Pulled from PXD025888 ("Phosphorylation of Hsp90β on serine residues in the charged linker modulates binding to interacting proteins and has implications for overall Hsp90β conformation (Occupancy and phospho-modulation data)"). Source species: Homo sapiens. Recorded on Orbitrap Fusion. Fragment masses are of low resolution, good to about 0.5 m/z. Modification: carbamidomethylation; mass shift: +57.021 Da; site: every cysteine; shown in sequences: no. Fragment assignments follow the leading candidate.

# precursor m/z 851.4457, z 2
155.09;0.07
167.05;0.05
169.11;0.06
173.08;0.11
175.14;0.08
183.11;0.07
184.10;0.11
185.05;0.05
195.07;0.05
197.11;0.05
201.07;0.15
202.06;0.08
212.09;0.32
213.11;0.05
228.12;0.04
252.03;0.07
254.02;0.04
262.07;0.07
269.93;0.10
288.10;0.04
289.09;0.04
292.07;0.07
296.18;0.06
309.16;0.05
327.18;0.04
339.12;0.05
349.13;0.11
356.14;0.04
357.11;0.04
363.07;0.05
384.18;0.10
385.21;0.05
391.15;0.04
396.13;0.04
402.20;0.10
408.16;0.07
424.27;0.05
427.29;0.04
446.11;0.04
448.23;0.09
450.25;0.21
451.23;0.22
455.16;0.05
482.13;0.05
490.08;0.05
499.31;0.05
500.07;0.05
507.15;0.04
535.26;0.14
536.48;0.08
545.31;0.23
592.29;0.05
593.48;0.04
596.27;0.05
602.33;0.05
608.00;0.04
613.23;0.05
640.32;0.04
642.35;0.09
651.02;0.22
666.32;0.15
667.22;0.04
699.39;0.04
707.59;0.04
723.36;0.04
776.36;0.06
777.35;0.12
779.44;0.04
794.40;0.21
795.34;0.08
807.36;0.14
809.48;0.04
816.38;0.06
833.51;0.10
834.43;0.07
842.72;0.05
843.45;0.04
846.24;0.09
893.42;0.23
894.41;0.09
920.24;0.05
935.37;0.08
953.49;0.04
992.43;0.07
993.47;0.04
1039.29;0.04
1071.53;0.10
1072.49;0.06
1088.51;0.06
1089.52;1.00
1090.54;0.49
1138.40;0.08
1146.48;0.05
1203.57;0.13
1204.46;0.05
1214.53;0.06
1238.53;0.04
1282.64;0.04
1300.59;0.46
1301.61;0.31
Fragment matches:
155.09 y1
292.07 y2
349.13 y3
448.23 y4
535.26 y5
666.32 y6
794.40 y7
893.42 y8
992.43 y9
1089.52 y10
545.31 y10++
1203.57 y11
1300.59 y12
651.02 y12++
201.07 b2
288.10 b3
402.20 b4
499.31 b5
613.23 b6
809.48 b8
776.36 y7-H2O
777.35 y7-NH3
1071.53 y10-H2O
1282.64 y12-H2O
183.11 b2-H2O
384.18 b4-H2O
482.13 b5-NH3
596.27 b6-NH3
173.08 a2
667.22 y6 13C
795.34 y7 13C
894.41 y8 13C
993.47 y9 13C
1090.54 y10 13C
1204.46 y11 13C
1301.61 y12 13C
Peptide call: ISSNPNPVVQMSVGHK(+8)
Chance of being right: 99%
Not ruled out: none
Chemical formula: C66[13C]6H120N20[15N]2O23S; Calculated monoisotopic mass: 1700.8759 Da; Bonds covered: 14 of 15; Protein's organism: Homo sapiens; Observed mass: 1700.877 Da; Residues the ladder does not order: I1-S2